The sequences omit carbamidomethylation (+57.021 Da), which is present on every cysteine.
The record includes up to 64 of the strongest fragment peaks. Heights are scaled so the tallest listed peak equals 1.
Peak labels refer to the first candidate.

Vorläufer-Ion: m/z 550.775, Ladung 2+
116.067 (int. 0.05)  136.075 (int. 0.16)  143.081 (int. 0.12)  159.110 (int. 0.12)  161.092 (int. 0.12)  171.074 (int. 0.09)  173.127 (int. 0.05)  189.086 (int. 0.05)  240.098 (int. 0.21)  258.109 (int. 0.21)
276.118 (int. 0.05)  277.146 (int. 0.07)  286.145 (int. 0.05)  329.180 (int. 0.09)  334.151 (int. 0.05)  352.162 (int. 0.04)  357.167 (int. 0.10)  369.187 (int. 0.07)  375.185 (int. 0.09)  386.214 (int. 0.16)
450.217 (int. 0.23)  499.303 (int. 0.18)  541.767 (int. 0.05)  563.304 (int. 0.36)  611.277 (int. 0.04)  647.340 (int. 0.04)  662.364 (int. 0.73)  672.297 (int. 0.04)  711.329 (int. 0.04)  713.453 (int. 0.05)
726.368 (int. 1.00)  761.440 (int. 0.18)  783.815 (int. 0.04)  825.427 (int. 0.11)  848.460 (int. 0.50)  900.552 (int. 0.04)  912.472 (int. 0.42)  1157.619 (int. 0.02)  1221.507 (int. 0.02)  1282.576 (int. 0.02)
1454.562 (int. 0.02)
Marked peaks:
| m/z | ion |
|---|---|
| 450.217 | y3 |
| 563.304 | y4 |
| 726.368 | y5 |
| 825.427 | y6 |
| 912.472 | y7 |
| 189.086 | b2 |
| 276.118 | b3 |
| 375.185 | b4 |
| 386.214 | y3-CH4SO |
| 499.303 | y4-CH4SO |
| 662.364 | y5-CH4SO |
| 848.460 | y7-CH4SO |
| 171.074 | b2-H2O |
| 258.109 | b3-H2O |
| 161.092 | a2 |
| 541.767 | p-H2O^2 |
| 136.075 | imm(Y) |
Candidate: STSVYLM[+15.9949]QR [0.99]
Elemental formula: C46H77N13O16S
Theoretical neutral mass: 1099.5332 Da
Matched intensity: 74%
Backbone bonds with an ion: 5 of 8
Measured neutral mass: 1099.535 Da
Stretches of unproven order: S1-T2, M7-R9

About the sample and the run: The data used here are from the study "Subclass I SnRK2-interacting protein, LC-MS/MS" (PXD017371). Biological source: Arabidopsis thaliana. Digested with trypsin. MS used: TripleTOF 5600.